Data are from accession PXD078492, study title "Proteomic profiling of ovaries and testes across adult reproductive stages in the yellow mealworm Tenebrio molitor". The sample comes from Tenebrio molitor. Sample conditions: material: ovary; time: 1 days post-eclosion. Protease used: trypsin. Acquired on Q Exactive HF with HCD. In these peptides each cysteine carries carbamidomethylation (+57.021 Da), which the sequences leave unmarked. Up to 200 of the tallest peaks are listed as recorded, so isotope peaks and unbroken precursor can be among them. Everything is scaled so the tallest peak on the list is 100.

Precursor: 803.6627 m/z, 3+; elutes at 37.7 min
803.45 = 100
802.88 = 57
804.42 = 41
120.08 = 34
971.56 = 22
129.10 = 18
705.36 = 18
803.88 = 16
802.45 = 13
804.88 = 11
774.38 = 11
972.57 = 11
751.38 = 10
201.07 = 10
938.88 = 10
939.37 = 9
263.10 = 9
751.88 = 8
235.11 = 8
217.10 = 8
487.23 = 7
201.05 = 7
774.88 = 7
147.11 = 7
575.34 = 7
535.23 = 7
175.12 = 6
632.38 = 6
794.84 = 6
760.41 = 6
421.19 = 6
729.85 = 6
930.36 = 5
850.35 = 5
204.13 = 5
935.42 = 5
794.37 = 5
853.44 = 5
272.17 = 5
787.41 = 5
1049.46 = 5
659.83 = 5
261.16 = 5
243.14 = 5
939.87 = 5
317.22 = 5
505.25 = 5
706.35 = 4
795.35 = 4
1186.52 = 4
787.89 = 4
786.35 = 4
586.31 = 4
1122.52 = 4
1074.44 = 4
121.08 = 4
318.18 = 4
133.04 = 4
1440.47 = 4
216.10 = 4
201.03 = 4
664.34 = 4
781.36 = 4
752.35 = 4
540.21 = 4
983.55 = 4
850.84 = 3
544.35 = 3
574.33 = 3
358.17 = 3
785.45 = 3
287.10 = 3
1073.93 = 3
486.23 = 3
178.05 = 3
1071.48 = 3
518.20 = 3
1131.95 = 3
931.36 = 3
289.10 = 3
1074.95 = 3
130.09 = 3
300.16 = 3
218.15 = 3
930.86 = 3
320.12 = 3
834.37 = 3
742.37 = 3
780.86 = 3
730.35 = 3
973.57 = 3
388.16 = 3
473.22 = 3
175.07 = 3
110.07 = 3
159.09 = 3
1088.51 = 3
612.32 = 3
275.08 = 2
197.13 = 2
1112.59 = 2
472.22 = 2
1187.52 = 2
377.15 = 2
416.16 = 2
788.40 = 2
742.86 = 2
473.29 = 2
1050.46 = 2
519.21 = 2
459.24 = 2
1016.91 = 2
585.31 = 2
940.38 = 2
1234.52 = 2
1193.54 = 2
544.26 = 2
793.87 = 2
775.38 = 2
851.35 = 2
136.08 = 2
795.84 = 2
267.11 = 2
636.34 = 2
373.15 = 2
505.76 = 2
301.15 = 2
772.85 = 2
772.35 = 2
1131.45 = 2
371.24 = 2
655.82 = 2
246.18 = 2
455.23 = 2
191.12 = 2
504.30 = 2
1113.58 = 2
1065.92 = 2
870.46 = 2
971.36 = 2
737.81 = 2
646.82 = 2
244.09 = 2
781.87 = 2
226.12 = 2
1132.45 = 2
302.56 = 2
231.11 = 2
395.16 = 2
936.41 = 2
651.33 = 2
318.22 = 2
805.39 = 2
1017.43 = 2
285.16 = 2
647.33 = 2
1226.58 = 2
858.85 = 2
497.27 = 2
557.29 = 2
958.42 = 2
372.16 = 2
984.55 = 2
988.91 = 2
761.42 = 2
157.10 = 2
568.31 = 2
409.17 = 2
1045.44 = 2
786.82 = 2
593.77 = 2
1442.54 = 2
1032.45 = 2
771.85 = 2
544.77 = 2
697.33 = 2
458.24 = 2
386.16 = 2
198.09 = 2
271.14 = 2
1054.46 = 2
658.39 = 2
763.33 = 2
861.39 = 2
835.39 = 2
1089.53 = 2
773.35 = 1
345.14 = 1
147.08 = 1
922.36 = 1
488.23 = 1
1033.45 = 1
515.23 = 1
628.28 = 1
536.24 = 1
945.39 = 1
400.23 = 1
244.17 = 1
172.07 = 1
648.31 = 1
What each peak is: 147.11 is y1 | 261.16 is y2 | 421.19 is y3 | 535.23 is y4 | 648.31 is y5 | 834.37 is y7 | 935.42 is y8 | 1049.46 is y9 | 1186.52 is y10 | 593.77 is y10^2 | 737.81 is y12^2 | 794.84 is y13^2 | 858.85 is y14^2 | 938.88 is y15^2 | 1016.91 is y17^2 | 1045.44 is y18^2 | 1073.93 is y19^2 | 1131.45 is y20^2 | 263.10 is b2 | 320.12 is b3 | 377.15 is b4 | 1131.95 is b20^2 | 129.10 is y1-H2O | 130.09 is y1-NH3 | 243.14 is y2-H2O | 518.20 is y4-NH3 | 409.17 is y7-NH3^2 | 1032.45 is y9-NH3 | 850.35 is y14-NH3^2 | 930.36 is y15-NH3^2 | 416.16 is b5-H2O | 515.23 is b6-H2O | 1065.92 is b19-H2O^2 | 235.11 is a2 | 172.07 is internal-GGG | 271.14 is internal-GGGV | 285.16 is internal-GIN | 287.10 is internal-DGGG | 300.16 is internal-EGI | 345.14 is internal-NTE | 388.16 is internal-VCQ | 110.07 is imm H | 120.08 is imm F | 133.04 is imm C(cam) | 121.08 is imm F iso1 | 519.21 is y4-NH3 iso1 | 795.35 is y13^2 iso1 | 930.86 is y15-NH3^2 iso1 | 931.36 is y15-NH3^2 iso2 | 936.41 is y8 iso1 | 939.37 is y15^2 iso1 | 939.87 is y15^2 iso2 | 940.38 is y15^2 iso3 | 1033.45 is y9-NH3 iso1 | 1074.44 is y19^2 iso1 | 1074.95 is y19^2 iso2 | 1132.45 is b20^2 iso1 | 1187.52 is y10 iso1
Assignment: FDGGGVCQNCQHNTEGINCNK
Confidence: 99%
Elemental formula: C94H145N33O36S3; Explained intensity: 27%; Cleavages seen: 17 of 20; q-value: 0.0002; Protein's organism: Tenebrio molitor; Observed mass: 2407.966 Da